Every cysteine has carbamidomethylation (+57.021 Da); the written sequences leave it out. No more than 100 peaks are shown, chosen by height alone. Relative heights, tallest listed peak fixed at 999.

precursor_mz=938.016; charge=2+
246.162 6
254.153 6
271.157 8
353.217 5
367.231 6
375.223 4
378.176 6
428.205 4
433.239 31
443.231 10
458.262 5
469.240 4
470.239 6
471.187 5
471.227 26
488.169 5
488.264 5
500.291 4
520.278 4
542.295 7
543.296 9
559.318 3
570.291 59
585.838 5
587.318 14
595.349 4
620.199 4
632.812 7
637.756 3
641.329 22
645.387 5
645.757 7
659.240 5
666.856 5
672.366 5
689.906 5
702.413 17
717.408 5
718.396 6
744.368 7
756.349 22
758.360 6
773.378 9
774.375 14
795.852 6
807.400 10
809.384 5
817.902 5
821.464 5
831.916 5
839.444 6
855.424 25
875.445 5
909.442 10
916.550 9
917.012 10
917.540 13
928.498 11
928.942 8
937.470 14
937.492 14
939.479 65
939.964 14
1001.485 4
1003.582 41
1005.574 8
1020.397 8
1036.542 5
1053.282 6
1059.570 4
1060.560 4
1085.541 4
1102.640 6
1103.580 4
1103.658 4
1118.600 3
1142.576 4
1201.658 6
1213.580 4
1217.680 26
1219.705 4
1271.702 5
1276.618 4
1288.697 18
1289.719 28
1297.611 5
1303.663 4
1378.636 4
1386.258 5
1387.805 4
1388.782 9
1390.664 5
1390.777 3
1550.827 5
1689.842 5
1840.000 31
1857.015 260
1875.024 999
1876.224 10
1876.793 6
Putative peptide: QPVYVADVSK(+86.04)GIVNATK
Match probability: 0.40
Not ruled out: something else, 0.60
Neutral mass: 1874.017 Da
Fragment annotation:
433.239,y4
470.239,b4-H2O
471.227,b4-NH3
570.291,b5-NH3
587.318,b5
641.329,b6-NH3
645.387,y6
672.366,b12++
702.413,y7
756.349,b7-NH3
773.378,b7
855.424,b8-NH3
916.550,y8
1003.582,y9
1102.640,y10
1217.680,y11
1271.702,y12-NH3
1288.697,y12
1550.827,y14
1875.024,prec

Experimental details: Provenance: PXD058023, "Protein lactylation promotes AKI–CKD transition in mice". Sample from Mus musculus. Sample conditions: material: kidney. Protease: trypsin. Tandem mass spectra were obtained on timsTOF Pro. Note that fragments of known charge are reported as if singly charged.